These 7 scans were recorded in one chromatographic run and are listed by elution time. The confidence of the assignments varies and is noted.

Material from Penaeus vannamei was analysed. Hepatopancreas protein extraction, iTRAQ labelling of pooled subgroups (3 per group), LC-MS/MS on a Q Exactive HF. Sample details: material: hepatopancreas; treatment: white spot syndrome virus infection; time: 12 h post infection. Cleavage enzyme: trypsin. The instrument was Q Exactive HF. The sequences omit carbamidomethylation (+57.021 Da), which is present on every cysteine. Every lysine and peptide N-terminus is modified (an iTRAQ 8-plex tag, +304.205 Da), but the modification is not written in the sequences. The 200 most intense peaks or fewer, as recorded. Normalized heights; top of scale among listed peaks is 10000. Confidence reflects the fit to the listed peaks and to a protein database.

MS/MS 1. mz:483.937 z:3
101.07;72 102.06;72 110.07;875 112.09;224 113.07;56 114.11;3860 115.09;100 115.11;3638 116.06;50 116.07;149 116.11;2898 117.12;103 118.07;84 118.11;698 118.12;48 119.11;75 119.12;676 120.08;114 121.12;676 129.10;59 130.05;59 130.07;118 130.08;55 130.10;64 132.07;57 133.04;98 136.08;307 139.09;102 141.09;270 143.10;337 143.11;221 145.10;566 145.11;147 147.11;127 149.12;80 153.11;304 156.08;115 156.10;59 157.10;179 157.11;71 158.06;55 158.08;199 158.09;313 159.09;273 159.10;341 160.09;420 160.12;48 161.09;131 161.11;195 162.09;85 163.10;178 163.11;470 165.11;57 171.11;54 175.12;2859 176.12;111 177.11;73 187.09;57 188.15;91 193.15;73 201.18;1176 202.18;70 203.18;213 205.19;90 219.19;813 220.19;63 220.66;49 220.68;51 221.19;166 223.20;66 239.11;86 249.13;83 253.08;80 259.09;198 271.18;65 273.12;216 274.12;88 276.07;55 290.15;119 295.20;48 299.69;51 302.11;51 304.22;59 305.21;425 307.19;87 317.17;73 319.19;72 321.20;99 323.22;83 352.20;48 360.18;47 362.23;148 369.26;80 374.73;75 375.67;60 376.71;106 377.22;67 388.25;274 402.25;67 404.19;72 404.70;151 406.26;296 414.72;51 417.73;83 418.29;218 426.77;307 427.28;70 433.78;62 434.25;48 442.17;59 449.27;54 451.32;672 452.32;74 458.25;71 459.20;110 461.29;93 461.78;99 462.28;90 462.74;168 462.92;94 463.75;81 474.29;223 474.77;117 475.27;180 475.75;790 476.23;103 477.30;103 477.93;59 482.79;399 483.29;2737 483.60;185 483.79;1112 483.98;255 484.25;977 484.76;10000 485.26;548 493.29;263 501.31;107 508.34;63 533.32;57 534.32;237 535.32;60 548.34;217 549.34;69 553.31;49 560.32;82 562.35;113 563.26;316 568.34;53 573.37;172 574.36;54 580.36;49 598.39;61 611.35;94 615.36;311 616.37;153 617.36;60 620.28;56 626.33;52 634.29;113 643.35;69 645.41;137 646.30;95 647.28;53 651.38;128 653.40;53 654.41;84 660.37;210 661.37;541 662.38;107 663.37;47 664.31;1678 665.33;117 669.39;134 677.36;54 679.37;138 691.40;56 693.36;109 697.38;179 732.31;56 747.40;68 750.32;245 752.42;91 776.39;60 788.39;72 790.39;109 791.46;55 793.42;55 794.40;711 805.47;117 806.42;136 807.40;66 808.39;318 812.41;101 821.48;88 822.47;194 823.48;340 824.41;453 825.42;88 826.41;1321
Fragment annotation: 110.07 -> imm(H), 112.09 -> imm(R-NH3), 114.11 -> reporter ion, 115.11 -> reporter ion, 116.11 -> reporter ion, 117.12 -> reporter ion, 118.11 -> reporter ion, 118.12 -> reporter ion, 119.11 -> reporter ion, 119.12 -> reporter ion, 121.12 -> reporter ion, 136.08 -> imm(Y), 157.11 -> y1-H2O, 158.09 -> y1-NH3, 175.12 -> y1, 176.12 -> y1 iso1, 271.18 -> y2-NH3, 305.21 -> intact tag, 376.71 -> y6 2+, 377.22 -> y6 2+ iso1, 402.25 -> y3, 406.26 -> b1, 417.73 -> b5 2+, 458.25 -> y7 2+, 477.30 -> b2, 477.93 -> precursor-NH3 3+, 501.31 -> y4, 534.32 -> b3, 535.32 -> b3 iso1, 615.36 -> y5, 616.37 -> y5 iso1, 669.39 -> a4, 679.37 -> b4-H2O, 697.38 -> b4, 752.42 -> y6
Best hit: TAGYHNVNIR at M+1 (98%)
Modifications: only the fixed ones | Chemical formula: C56[13C]7H101N20[15N]O18 | Theoretical neutral mass: 1447.7839 Da | Intensity explained: 32% | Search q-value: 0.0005 | Source protein: Spectrin beta chain (C7M84_024728, A0A423U089) | Precursor neutral mass: 1448.789 Da (M+1 peak)

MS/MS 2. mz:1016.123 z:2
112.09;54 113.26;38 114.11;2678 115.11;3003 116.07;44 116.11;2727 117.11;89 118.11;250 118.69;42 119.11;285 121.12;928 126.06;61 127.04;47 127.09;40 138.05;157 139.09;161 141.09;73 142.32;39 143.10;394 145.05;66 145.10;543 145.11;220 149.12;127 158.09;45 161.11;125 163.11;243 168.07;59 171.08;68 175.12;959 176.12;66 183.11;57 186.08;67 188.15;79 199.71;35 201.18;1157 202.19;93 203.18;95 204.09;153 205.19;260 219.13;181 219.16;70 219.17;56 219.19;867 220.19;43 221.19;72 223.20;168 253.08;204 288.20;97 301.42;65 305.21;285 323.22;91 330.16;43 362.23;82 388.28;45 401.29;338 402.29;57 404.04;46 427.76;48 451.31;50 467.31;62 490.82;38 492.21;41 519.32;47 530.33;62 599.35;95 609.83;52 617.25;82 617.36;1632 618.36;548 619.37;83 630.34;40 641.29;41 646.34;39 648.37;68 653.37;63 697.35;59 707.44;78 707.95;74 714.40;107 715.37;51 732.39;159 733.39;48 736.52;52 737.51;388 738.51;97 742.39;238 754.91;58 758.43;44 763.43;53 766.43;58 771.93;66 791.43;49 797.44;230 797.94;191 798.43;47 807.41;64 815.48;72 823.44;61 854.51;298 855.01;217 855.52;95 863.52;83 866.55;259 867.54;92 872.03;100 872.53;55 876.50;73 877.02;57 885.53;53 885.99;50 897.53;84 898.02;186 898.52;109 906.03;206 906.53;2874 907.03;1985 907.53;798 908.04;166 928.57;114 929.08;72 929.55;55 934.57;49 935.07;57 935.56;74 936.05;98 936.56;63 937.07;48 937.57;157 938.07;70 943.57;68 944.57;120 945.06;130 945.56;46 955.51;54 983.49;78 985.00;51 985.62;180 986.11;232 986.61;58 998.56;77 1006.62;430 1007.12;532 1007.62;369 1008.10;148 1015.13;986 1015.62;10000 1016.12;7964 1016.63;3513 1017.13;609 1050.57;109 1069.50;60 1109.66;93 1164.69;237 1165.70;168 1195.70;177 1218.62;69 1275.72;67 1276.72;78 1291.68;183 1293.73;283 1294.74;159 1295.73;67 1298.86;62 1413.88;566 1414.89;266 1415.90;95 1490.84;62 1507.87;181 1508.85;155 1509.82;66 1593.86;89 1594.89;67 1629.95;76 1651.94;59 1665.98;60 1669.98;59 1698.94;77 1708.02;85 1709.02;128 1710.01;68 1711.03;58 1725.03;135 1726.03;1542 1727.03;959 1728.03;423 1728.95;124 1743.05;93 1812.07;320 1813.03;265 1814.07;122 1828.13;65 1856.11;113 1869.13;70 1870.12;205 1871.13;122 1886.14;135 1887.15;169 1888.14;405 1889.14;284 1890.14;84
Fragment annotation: 112.09 -> imm(R-NH3), 114.11 -> reporter ion, 115.11 -> reporter ion, 116.11 -> reporter ion, 117.11 -> reporter ion, 118.11 -> reporter ion, 119.11 -> reporter ion, 121.12 -> reporter ion, 158.09 -> y1-NH3, 175.12 -> y1, 176.12 -> y1 iso1, 288.20 -> y2, 330.16 -> int. SEL, 401.29 -> y3, 402.29 -> y3 iso1, 530.33 -> y4, 599.35 -> y5-H2O, 617.36 -> y5, 618.36 -> y5 iso1, 619.37 -> y5 iso2, 707.44 -> b4 2+, 707.95 -> b4 2+ iso1, 715.37 -> y6-NH3, 732.39 -> y6, 733.39 -> y6 iso1, 737.51 -> b1, 738.51 -> b1 iso1, 815.48 -> b6 2+, 866.55 -> b2, 872.03 -> b7 2+, 872.53 -> b7 2+ iso1, 928.57 -> b8 2+, 1006.62 -> precursor-H2O 2+, 1007.12 -> precursor-H2O 2+ iso1, 1007.62 -> precursor-H2O 2+ iso2, 1015.62 -> precursor 2+, 1016.12 -> precursor 2+ iso1, 1016.63 -> precursor 2+ iso2, 1017.13 -> precursor 2+ iso3, 1164.69 -> y7, 1165.70 -> y7 iso1, 1275.72 -> y8-H2O, 1276.72 -> y8-NH3, 1293.73 -> y8, 1294.74 -> y8 iso1, 1295.73 -> y8 iso2, 1298.86 -> b3, 1413.88 -> b4, 1414.89 -> b4 iso1, 1415.90 -> b4 iso2, 1629.95 -> b6, 1725.03 -> b7-H2O, 1726.03 -> b7-NH3, 1727.03 -> b7-NH3 iso1, 1728.03 -> b7-NH3 iso2, 1743.05 -> b7, 1828.13 -> a8, 1856.11 -> b8
Best hit: KEKDSELLR at M+1 (99%)
Modifications: only the fixed ones | Chemical formula: C68[13C]21H156N23[15N]3O26 | Theoretical neutral mass: 2029.2300 Da | Intensity explained: 65% | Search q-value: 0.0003 | Source protein: Fatty-acid binding protein (C7M84_012927, E2IH93) | Precursor neutral mass: 2030.231 Da (M+1 peak)

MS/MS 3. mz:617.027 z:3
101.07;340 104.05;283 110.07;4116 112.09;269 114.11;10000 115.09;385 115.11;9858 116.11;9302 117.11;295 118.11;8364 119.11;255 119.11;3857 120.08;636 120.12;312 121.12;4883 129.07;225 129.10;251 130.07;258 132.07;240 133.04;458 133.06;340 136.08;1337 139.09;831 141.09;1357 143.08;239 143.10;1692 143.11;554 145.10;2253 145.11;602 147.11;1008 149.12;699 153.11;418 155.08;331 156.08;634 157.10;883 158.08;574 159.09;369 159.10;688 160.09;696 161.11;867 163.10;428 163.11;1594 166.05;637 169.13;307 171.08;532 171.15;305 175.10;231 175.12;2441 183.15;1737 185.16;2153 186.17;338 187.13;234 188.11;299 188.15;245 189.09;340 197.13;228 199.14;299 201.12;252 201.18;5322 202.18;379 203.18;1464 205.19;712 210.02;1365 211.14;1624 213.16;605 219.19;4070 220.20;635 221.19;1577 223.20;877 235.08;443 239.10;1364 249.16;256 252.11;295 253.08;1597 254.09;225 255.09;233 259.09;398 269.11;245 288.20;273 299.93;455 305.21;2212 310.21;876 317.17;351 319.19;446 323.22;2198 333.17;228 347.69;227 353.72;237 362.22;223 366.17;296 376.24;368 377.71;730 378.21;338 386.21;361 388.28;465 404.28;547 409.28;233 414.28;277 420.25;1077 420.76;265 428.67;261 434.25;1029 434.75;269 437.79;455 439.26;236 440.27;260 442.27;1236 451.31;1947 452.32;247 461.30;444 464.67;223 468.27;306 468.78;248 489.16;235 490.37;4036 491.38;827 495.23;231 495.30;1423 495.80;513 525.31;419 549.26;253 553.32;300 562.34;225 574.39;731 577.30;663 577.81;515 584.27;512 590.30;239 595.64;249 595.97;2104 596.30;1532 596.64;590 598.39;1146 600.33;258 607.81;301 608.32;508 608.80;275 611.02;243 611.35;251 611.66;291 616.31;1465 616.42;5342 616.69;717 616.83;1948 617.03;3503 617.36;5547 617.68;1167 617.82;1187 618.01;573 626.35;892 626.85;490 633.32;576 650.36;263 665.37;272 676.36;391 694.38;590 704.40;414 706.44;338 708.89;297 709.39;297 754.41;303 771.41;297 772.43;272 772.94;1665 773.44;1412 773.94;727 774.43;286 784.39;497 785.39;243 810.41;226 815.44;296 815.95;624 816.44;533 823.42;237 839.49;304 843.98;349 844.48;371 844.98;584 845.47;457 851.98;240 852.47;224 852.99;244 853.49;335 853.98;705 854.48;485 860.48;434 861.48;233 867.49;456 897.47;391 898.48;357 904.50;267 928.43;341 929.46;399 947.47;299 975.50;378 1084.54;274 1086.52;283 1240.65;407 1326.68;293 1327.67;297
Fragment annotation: 110.07 -> imm(H), 114.11 -> reporter ion, 115.11 -> reporter ion, 116.11 -> reporter ion, 117.11 -> reporter ion, 118.11 -> reporter ion, 119.11 -> reporter ion, 119.11 -> reporter ion, 120.12 -> reporter ion, 121.12 -> reporter ion, 414.28 -> a1, 437.79 -> b2 2+, 442.27 -> b1, 451.31 -> y1, 452.32 -> y1 iso1, 495.30 -> b3 2+, 495.80 -> b3 2+ iso1, 598.39 -> y2, 611.02 -> precursor-H2O 3+, 611.35 -> precursor-H2O 3+ iso1, 617.03 -> precursor 3+, 617.36 -> precursor 3+ iso1, 626.35 -> b5 2+, 626.85 -> b5 2+ iso1, 704.40 -> y6 2+, 860.48 -> y4, 861.48 -> y4 iso1, 975.50 -> y5
Best hit: HKDFDFK (65%) or something unlisted (35%)
Precursor neutral mass: 1848.059 Da

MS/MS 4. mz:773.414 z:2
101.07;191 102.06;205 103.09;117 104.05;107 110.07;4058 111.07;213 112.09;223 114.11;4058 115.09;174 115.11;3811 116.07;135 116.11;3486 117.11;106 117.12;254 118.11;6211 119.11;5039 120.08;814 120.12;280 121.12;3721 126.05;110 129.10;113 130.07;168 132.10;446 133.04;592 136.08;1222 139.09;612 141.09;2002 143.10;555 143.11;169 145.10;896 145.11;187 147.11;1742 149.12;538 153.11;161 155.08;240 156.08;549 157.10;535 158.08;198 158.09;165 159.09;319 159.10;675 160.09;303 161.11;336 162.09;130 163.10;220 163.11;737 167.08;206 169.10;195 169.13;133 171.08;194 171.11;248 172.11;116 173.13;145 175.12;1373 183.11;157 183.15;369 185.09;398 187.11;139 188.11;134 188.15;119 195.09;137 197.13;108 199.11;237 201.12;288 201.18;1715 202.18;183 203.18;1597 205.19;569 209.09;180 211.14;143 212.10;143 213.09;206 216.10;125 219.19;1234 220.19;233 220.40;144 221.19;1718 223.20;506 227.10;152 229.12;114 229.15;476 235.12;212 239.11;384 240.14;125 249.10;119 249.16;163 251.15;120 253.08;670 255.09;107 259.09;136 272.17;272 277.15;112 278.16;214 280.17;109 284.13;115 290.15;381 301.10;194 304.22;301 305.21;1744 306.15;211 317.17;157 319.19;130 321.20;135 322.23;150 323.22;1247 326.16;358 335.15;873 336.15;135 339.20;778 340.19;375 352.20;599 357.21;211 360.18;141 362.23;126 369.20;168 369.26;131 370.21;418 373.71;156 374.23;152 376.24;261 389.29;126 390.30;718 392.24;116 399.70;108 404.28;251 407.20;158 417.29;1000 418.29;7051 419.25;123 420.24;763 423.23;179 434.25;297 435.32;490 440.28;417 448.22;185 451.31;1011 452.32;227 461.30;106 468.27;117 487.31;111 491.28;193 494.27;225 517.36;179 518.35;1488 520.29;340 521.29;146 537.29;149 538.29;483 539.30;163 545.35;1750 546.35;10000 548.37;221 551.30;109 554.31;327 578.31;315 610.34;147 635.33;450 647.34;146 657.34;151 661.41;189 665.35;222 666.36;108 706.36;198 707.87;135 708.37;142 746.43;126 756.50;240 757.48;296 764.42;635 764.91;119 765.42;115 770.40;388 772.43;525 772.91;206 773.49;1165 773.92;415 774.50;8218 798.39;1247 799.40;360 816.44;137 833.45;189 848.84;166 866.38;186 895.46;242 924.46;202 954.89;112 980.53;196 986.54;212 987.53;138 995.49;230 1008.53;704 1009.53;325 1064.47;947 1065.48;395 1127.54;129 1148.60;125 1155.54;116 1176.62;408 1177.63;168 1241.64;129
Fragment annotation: 110.07 -> imm(H), 111.07 -> imm(H) iso1, 114.11 -> reporter ion, 115.11 -> reporter ion, 116.11 -> reporter ion, 117.11 -> reporter ion, 117.12 -> reporter ion, 118.11 -> reporter ion, 119.11 -> reporter ion, 120.12 -> reporter ion, 121.12 -> reporter ion, 132.10 -> y1, 136.08 -> imm(Y), 352.20 -> y3-H2O, 370.21 -> y3, 392.24 -> a1, 420.24 -> b1, 423.23 -> y4-H2O, 491.28 -> b2, 520.29 -> y5-H2O, 521.29 -> y5-H2O iso1, 538.29 -> y5, 578.31 -> b3, 635.33 -> b4, 657.34 -> b10 2+, 707.87 -> b11 2+, 708.37 -> b11 2+ iso1, 764.42 -> precursor-H2O 2+, 770.40 -> a5, 798.39 -> b5, 799.40 -> b5 iso1, 895.46 -> b6, 980.53 -> a7, 1008.53 -> b7, 1009.53 -> b7 iso1, 1176.62 -> b9, 1177.63 -> b9 iso1
Best hit: DASGYPLPAHTL (85%) or something unlisted (15%)
Modifications: only the fixed ones | Chemical formula: C63[13C]7H108N17[15N]O21 | Theoretical neutral mass: 1544.8142 Da | Intensity explained: 34% | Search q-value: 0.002 | Source protein: Uncharacterized protein (C7M84_024702, A0A423U093) | Precursor neutral mass: 1544.813 Da

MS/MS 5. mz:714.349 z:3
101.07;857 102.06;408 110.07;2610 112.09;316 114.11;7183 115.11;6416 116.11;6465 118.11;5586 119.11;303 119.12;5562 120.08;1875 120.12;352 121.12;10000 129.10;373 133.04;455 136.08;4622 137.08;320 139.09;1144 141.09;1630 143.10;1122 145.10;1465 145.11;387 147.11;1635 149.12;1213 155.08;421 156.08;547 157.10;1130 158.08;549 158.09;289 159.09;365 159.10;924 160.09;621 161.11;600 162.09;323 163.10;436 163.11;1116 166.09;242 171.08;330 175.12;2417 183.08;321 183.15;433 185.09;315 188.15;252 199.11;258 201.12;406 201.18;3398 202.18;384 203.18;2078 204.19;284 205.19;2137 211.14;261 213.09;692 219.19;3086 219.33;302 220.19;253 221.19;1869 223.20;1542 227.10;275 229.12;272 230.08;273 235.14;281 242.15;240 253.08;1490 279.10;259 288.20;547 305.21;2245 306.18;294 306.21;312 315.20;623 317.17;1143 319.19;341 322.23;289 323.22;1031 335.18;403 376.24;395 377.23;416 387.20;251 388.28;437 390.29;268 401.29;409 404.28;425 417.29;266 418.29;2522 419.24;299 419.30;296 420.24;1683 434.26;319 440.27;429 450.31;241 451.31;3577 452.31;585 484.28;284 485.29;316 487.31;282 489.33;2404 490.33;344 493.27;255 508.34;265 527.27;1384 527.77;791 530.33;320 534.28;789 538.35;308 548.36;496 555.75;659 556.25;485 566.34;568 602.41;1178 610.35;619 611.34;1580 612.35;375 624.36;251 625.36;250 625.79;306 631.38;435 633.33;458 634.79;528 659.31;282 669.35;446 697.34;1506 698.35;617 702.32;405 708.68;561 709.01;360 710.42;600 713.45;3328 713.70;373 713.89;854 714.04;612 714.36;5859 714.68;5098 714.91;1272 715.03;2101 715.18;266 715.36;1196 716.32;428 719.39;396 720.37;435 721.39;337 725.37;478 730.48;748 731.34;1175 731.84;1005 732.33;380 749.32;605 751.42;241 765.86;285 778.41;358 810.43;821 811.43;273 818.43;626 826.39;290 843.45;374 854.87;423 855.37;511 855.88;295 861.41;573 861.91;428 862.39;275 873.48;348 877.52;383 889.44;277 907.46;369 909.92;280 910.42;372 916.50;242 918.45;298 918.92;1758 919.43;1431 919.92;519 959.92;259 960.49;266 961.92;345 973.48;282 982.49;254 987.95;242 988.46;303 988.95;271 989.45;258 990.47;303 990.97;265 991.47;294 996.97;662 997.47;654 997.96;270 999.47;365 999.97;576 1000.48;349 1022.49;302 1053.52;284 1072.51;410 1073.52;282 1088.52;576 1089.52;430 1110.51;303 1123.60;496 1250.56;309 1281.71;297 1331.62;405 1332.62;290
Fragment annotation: none made
Best hit: no confident match
Precursor neutral mass: 2140.025 Da

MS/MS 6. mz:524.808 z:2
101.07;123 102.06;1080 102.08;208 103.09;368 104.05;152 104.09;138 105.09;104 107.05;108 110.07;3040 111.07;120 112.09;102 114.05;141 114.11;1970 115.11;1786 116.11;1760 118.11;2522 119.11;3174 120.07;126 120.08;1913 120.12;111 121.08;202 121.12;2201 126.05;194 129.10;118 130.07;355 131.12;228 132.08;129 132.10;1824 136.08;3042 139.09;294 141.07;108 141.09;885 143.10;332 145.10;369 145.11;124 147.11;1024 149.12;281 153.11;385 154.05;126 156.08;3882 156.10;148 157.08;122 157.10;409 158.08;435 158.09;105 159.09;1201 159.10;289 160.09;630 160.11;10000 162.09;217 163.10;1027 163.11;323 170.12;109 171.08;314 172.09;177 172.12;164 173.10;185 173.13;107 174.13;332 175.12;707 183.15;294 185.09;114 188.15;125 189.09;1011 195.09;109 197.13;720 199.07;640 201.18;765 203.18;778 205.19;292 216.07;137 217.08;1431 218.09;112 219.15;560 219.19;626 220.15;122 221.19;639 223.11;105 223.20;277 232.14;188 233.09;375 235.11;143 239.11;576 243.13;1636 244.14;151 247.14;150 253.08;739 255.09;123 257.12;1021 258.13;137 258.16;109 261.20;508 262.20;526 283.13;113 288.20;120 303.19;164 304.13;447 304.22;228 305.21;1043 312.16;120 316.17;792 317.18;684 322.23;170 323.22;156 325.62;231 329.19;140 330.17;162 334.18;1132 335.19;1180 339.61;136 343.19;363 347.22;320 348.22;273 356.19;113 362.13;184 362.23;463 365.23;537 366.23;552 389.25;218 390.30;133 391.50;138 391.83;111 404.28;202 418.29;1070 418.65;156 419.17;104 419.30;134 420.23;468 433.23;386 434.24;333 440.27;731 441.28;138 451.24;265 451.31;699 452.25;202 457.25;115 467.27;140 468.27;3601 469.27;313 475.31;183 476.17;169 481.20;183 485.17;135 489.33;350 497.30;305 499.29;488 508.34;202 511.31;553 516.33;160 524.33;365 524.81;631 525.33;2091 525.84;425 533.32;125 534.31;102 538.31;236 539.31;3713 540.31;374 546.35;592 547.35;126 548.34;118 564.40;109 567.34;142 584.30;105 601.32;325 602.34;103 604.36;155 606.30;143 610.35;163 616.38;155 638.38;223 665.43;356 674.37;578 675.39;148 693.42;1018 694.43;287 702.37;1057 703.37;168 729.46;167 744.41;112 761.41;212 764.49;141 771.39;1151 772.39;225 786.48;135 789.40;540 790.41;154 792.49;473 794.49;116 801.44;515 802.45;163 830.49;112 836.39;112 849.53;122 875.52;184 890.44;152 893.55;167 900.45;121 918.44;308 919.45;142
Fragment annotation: 110.07 -> imm(H), 111.07 -> imm(H) iso1, 114.11 -> reporter ion, 115.11 -> reporter ion, 116.11 -> reporter ion, 118.11 -> reporter ion, 119.11 -> reporter ion, 120.12 -> reporter ion, 121.12 -> reporter ion, 156.08 -> y1, 157.08 -> y1 iso1, 239.11 -> y2-H2O, 257.12 -> y2, 258.13 -> y2 iso1, 356.19 -> y3, 390.30 -> a1, 418.29 -> b1, 419.30 -> b1 iso1, 489.33 -> b2, 546.35 -> b3, 547.35 -> b3 iso1, 665.43 -> a4, 693.42 -> b4, 694.43 -> b4 iso1, 764.49 -> a5, 792.49 -> b5, 875.52 -> b6-H2O, 893.55 -> b6
Best hit: IAGFVTH (95%)
Modifications: only the fixed ones | Chemical formula: C42[13C]7H77N12[15N]O12 | Theoretical neutral mass: 1047.6020 Da | Intensity explained: 25% | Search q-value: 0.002 | Source protein: Small ribosomal subunit protein eS17 (C7M84_013113, A0A423SX22) | Precursor neutral mass: 1047.601 Da

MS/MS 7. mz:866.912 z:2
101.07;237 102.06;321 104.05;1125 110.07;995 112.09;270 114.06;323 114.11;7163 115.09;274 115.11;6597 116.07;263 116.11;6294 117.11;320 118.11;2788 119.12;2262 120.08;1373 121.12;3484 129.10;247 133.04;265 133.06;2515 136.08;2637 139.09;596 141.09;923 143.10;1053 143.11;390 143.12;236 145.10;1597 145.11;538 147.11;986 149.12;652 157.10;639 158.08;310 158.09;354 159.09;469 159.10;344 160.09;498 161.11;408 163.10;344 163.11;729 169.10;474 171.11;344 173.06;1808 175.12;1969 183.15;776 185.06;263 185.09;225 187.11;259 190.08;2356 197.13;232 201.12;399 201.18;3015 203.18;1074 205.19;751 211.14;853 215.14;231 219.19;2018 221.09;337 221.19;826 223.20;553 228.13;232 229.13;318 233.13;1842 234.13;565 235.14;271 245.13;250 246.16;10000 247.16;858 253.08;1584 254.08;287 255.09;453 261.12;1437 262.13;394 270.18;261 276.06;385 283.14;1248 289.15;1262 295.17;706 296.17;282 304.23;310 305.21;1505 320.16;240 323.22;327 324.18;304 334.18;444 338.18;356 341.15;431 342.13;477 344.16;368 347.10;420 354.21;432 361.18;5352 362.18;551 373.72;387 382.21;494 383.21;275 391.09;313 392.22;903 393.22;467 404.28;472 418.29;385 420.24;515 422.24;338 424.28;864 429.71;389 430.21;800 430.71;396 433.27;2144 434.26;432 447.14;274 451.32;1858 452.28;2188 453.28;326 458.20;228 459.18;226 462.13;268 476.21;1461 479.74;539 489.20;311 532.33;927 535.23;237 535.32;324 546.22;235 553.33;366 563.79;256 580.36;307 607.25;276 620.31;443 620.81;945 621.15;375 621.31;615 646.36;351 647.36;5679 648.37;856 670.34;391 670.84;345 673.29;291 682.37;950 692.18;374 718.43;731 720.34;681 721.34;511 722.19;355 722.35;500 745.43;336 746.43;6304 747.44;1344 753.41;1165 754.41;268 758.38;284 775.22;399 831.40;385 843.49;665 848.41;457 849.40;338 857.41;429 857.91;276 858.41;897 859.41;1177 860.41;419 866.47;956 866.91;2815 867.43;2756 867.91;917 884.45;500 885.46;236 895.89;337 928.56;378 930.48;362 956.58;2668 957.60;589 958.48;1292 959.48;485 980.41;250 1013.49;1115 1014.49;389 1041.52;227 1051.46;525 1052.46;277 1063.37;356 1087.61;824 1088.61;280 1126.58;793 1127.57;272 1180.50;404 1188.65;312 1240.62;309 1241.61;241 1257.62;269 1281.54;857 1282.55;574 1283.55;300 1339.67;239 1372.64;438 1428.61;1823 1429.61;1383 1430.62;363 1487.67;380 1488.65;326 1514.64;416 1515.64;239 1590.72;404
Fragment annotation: 102.06 -> imm(E), 104.05 -> imm(M), 112.09 -> imm(R-NH3), 114.11 -> reporter ion, 115.11 -> reporter ion, 116.11 -> reporter ion, 117.11 -> reporter ion, 118.11 -> reporter ion, 119.12 -> reporter ion, 121.12 -> reporter ion, 158.09 -> y1-NH3, 175.12 -> y1, 229.13 -> y2-NH3, 246.16 -> y2, 247.16 -> y2 iso1, 344.16 -> y3-NH3, 361.18 -> y3, 362.18 -> y3 iso1, 424.28 -> a1, 452.28 -> b1, 453.28 -> b1 iso1, 458.20 -> y4-H2O, 459.18 -> y4-NH3, 476.21 -> y4, 489.20 -> int. ELMN[Deamidated], 535.32 -> b2-H2O, 553.33 -> b2, 607.25 -> y5, 682.37 -> b3, 720.34 -> y6, 721.34 -> y6 iso1, 753.41 -> b4, 754.41 -> b4 iso1, 858.41 -> precursor-NH3 2+, 866.91 -> precursor 2+, 884.45 -> b5, 885.46 -> b5 iso1, 980.41 -> y8, 1013.49 -> b6, 1014.49 -> b6 iso1, 1051.46 -> y9, 1052.46 -> y9 iso1, 1126.58 -> b7, 1180.50 -> y10, 1257.62 -> b8, 1281.54 -> y11, 1282.55 -> y11 iso1, 1283.55 -> y11 iso2, 1372.64 -> b9, 1487.67 -> b10
Best hit: FTEAMELMN[Deamidated]DAR (99%)
Modifications: deamidation on N9 | Chemical formula: C66[13C]7H117N18[15N]O25S2 | Theoretical neutral mass: 1731.8115 Da | Intensity explained: 39% | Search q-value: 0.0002 | Source protein: Uncharacterized protein (C7M84_025036, A0A423TZB9) | Precursor neutral mass: 1731.809 Da